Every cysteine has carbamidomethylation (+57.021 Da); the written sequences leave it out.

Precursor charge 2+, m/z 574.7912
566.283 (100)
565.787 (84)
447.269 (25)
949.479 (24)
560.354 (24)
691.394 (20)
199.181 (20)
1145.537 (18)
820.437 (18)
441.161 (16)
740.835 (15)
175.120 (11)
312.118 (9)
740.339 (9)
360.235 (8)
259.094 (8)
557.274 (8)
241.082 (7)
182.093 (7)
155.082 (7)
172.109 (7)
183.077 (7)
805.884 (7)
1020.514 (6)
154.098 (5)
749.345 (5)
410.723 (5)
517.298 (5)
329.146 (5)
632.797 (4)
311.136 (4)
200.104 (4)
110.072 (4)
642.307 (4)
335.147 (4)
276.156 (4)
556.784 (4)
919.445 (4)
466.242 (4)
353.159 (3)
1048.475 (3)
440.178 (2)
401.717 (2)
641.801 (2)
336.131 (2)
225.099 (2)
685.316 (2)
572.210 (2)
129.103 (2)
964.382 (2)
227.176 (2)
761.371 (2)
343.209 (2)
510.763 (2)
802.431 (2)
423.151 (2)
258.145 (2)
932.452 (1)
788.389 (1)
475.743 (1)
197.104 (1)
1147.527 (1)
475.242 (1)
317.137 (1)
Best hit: QAEEMLSGKR, confident, 99%
Calculated monoisotopic mass: 1147.5656 Da | Mass error: +2.0 ppm | Matched intensity: 73% | Protein's organism: Homo sapiens | Stretches of unproven order: G8-K9
Identified fragments: a_2 (172.109) | y_1 (175.120) | b_2-H2O (182.093) | b_2-NH3 (183.077) | b_2 (200.104) | int(EE-H2O) (241.082) | int(LSG) (258.145) | int(EE) (259.094) | b_3-H2O (311.136) | b_3-NH3 (312.118) | b_3 (329.146) | y_3-NH3 (343.209) | y_3 (360.235) | y_7-H2O^2 (401.717) | y_7^2 (410.723) | b_4-H2O (440.178) | b_4-NH3 (441.161) | y_4 (447.269) | y_8-H2O^2 (466.242) | y_8^2 (475.242) | y_8^2 isotope (475.743) | y_9^2 (510.763) | y_5 (560.354) | precursor-H2O^2 (565.787) | precursor-NH3^2 (566.283) | b_5-NH3 (572.210) | y_6 (691.394) | y_7-H2O (802.431) | y_7 (820.437) | y_8-NH3 (932.452) | y_8 (949.479) | y_9 (1020.514)

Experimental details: The specimen is from Homo sapiens. Fragment ions were generated by HCD.